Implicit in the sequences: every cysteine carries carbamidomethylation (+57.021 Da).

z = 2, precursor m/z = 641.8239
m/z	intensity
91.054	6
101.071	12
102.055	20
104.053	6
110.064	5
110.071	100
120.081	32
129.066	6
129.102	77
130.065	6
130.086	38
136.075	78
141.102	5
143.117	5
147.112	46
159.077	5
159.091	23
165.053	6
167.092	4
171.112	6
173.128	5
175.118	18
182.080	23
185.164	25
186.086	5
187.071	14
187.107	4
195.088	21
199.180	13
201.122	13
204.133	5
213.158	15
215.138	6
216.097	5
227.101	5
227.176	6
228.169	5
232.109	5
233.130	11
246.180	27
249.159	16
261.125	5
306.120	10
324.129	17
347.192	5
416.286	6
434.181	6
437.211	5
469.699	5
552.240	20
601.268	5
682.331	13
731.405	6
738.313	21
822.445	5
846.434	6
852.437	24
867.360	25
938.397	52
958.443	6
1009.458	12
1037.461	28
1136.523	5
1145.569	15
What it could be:
#1 HGEIDWEAVVK: near certain, 99%
Molecular formula: C58H87N15O18
Monoisotopic mass: 1281.6354 Da
Error: -1.6 ppm
Share of listed intensity explained: 60%
From protein: PSMC6 (MEDL_5077, A0A8S3Q396)
Location: 331-341
Observed mass: 1281.633 Da
Peaks accounted for: 147.112 [y1+], 246.180 [y2+], 416.286 [y4+], 731.405 [y6+], 846.434 [y7+], 1145.569 [y10+], 195.088 [b2+], 324.129 [b3+], 437.211 [b4+], 552.240 [b5+], 738.313 [b6+], 867.360 [b7+], 434.181 [b7++], 938.397 [b8+], 469.699 [b8++], 1037.461 [b9+], 1136.523 [b10+], 129.102 [y1-H2O+], 130.086 [y1-NH3+], 228.169 [y2-H2O+], 306.120 [b3-H2O+], 167.092 [a2+], 143.117 [internal AV-CO], 159.077 [internal GE-CO], 171.112 [internal AV], 187.071 [internal GE], 102.055 [E immonium], 110.071 [H immonium], 159.091 [W immonium]

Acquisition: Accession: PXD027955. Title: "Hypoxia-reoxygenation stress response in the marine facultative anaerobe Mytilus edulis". The sample was prepared from Mytilus edulis. Recorded for this sample: material: digestive gland mitochondria; extract: phosphoprotein enrichment; treatment: hypoxia-reoxygenation (10 min anoxia, 15 min reoxygenation). The digesting enzyme was trypsin. The instrument was Q Exactive.